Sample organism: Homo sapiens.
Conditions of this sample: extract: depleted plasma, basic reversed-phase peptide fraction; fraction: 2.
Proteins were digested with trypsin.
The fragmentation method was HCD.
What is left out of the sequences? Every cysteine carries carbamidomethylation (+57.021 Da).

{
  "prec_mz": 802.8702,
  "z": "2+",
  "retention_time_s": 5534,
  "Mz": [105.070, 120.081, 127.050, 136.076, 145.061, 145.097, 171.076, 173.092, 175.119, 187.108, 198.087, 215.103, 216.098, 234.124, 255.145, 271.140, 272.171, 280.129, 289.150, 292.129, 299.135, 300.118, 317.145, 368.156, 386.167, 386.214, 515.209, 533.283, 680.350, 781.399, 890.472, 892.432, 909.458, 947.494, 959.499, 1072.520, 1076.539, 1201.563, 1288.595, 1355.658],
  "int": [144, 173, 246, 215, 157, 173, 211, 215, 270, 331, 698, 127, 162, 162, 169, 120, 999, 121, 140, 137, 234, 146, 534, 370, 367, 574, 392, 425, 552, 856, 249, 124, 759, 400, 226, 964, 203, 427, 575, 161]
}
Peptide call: [Carbamyl]-TATSEYQTFFNPR
How sure: secure, 99%
Mods: carbamylation on the N-terminus; Formula: C71H101N19O24; Theoretical neutral mass: 1603.7267 Da; Precursor mass error: -0.5 ppm; Bonds covered: 12 of 12; Order taken from the database: none
Interpreted peaks: 120.081 [immonium F] | 136.076 [immonium Y] | 145.061 [b1] | 145.097 [int. AT-CO] | 173.092 [int. AT] | 175.119 [y1] | 198.087 [b2-H2O] | 216.098 [b2] | 255.145 [y2-NH3] | 272.171 [y2] | 289.150 [a3] | 292.129 [int. YQ] | 299.135 [b3-H2O] | 317.145 [b3] | 386.167 [b4-H2O] | 386.214 [y3] | 515.209 [b5-H2O] | 533.283 [y4] | 680.350 [y5] | 781.399 [y6] | 892.432 [y7-NH3] | 909.458 [y7] | 1072.520 [y8] | 1201.563 [y9] | 1288.595 [y10]